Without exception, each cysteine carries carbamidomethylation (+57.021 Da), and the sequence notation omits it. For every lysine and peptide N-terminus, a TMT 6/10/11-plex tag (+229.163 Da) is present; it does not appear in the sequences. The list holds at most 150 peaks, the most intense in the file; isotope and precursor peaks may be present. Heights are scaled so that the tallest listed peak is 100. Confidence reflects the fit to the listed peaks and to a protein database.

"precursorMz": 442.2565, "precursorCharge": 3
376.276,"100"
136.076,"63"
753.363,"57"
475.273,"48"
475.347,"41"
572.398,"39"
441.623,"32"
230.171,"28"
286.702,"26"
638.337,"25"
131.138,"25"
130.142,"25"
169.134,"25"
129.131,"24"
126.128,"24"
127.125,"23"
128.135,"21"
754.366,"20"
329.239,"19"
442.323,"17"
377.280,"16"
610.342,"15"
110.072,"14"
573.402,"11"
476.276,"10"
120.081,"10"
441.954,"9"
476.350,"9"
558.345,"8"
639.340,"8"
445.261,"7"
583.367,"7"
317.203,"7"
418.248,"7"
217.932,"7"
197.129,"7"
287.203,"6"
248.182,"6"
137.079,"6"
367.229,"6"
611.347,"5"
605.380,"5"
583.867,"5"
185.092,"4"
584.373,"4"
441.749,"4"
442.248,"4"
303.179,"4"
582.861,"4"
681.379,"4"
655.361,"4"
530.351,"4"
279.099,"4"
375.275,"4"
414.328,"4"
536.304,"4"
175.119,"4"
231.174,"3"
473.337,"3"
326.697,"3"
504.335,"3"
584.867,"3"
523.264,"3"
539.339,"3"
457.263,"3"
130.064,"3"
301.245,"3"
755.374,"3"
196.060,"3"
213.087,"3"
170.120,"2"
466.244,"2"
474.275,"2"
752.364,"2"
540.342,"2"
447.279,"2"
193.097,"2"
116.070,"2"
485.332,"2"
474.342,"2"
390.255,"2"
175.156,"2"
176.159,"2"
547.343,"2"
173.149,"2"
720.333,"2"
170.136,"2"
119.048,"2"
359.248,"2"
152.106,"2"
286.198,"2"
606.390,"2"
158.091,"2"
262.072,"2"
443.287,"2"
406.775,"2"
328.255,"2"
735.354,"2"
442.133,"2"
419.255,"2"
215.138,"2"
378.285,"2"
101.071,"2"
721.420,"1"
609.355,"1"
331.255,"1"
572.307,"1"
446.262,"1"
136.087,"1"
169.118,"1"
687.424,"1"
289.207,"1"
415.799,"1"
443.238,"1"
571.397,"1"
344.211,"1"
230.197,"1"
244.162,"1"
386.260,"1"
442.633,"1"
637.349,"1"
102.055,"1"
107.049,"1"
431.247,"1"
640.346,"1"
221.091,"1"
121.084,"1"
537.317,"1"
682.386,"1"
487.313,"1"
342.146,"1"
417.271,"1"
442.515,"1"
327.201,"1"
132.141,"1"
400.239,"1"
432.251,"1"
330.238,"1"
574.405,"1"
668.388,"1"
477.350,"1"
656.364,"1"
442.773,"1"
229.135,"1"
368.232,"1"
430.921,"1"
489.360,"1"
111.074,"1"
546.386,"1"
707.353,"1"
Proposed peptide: STGYDPVK
Certainty: 0.99
Other contenders: none found
Modified residues: only the fixed ones
Mass error: +2.8 ppm
Explained intensity: 70%
Bonds covered: 7 of 7
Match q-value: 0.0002
Taxon: Rattus norvegicus
Neutral mass: 1323.748 Da
Residues whose order the peaks leave open: none
Annotation: 126.13 -> reporter; 127.13 -> reporter; 128.14 -> reporter; 129.13 -> reporter; 130.14 -> reporter; 131.14 -> reporter; 132.14 -> reporter iso1; 136.08 -> Imm-Y; 137.08 -> Imm-Y iso1; 169.13 -> internal PV-CO; 170.14 -> internal PV-CO iso1; 185.09 -> internal DP-CO; 193.10 -> internal GY-CO; 197.13 -> internal PV; 213.09 -> internal DP; 221.09 -> internal GY; 230.17 -> intact tag; 231.17 -> intact tag iso1; 279.10 -> internal YD; 286.70 -> y3++; 287.20 -> y3++ iso1; 289.21 -> a1; 317.20 -> b1; 359.25 -> y1-NH3; 376.28 -> y1; 377.28 -> y1 iso1; 378.29 -> y1 iso2; 390.26 -> a2; 400.24 -> b2-H2O; 418.25 -> b2; 419.26 -> b2 iso1; 447.28 -> a3; 457.26 -> b3-H2O; 475.27 -> b3; 475.35 -> y2; 476.28 -> b3 iso1; 476.35 -> y2 iso1; 477.35 -> y2 iso2; 572.40 -> y3; 573.40 -> y3 iso1; 574.41 -> y3 iso2; 610.34 -> a4; 611.35 -> a4 iso1; 638.34 -> b4; 639.34 -> b4 iso1; 640.35 -> b4 iso2; 687.42 -> y4; 735.35 -> b5-H2O; 753.36 -> b5; 754.37 -> b5 iso1; 755.37 -> b5 iso2

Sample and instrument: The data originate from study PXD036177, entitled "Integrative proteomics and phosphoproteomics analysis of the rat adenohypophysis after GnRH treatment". The specimen is from Rattus norvegicus. Enzyme: trypsin. These are HCD spectra acquired on Q Exactive HF.